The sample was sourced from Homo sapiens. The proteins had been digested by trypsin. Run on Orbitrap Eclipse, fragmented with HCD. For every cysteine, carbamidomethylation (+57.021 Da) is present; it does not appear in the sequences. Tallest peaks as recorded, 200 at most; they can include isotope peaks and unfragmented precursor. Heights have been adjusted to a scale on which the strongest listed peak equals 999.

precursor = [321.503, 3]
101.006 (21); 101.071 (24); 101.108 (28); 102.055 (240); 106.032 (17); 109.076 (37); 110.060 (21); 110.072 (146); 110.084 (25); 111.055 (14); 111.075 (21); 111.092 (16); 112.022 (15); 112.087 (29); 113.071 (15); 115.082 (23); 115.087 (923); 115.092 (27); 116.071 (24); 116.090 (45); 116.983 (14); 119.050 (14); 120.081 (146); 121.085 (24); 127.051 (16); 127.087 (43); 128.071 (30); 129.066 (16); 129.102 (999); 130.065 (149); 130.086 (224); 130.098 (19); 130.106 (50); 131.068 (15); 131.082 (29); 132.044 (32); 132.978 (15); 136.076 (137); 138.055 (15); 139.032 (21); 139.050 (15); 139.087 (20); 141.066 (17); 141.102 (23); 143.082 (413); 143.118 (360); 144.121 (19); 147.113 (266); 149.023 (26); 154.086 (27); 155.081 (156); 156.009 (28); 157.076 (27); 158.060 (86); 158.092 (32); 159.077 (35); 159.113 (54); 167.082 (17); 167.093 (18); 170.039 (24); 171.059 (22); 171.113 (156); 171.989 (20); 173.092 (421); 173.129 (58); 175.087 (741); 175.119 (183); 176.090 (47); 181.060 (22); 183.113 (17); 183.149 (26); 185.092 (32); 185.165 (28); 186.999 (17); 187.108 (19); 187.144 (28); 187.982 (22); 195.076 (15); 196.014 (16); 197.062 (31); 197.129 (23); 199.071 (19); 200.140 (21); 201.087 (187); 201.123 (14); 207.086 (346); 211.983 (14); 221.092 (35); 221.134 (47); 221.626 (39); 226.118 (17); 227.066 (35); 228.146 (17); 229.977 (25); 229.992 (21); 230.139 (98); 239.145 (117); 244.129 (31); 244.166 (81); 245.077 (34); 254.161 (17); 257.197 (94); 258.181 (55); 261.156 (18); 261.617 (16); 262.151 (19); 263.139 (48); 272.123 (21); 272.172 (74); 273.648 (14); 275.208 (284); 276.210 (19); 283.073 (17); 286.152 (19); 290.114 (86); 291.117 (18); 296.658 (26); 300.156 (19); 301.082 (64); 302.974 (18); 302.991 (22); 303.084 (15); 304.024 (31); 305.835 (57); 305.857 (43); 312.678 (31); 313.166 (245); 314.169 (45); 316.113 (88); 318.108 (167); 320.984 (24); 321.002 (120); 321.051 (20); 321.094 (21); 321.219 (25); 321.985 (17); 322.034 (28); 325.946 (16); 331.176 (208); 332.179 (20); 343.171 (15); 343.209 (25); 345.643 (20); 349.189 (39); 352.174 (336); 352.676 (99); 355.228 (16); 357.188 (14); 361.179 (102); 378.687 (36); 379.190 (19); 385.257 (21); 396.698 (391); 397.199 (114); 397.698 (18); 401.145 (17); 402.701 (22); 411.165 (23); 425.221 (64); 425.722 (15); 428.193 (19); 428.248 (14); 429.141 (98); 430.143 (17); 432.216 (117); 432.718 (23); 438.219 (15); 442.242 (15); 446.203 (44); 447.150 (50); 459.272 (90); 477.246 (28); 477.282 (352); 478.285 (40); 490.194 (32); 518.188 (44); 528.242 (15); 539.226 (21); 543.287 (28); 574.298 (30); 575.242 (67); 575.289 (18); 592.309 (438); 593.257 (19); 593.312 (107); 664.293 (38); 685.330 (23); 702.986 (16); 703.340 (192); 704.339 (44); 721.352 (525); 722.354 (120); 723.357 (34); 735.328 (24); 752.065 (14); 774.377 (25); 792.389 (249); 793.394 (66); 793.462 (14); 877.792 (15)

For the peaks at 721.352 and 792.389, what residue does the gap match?
Measured gap 71.037 versus residue mass 71.037: a match to alanine (A).

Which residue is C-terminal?
Lysine, i.e. K.

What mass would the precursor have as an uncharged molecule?
961.487 Da = 3 × (m/z − 1.00728).

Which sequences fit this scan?
VAAEDW(ox)KK
Probability correct: 0.90

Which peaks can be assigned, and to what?
imm(K) 101.108
imm(E) 102.055
y1-H2O 129.102
y1-NH3 130.086
a2 143.118
a2 isotope 144.121
y1 147.113
b2 171.113
y3 2+ 239.145
y2-H2O 257.197
y2-NH3 258.181
internal-AAE 272.123
y2 275.208
y2 isotope 276.210
y4 2+ 296.658
internal-AED 316.113
y5-H2O 2+ 352.174
y5-H2O 2+ isotope 352.676
y5 2+ 361.179
y6 2+ 396.698
y6 2+ isotope 397.199
y6 2+ 2nd isotope 397.698
internal-EDW(ox)-H2O 429.141
internal-EDW(ox)-H2O isotope 430.143
y7 2+ 432.216
y7 2+ isotope 432.718
internal-DW(ox)K 446.203
internal-EDW(ox) 447.150
y3-H2O 459.272
y3 477.282
y3 isotope 478.285
internal-AEDW(ox) 518.188
y4-H2O 574.298
y4 592.309
y4 isotope 593.312
y5-H2O 703.340
y5-H2O isotope 704.339
y5 721.352
y5 isotope 722.354
y5 2nd isotope 723.357
y6-H2O 774.377
y6 792.389
y6 isotope 793.394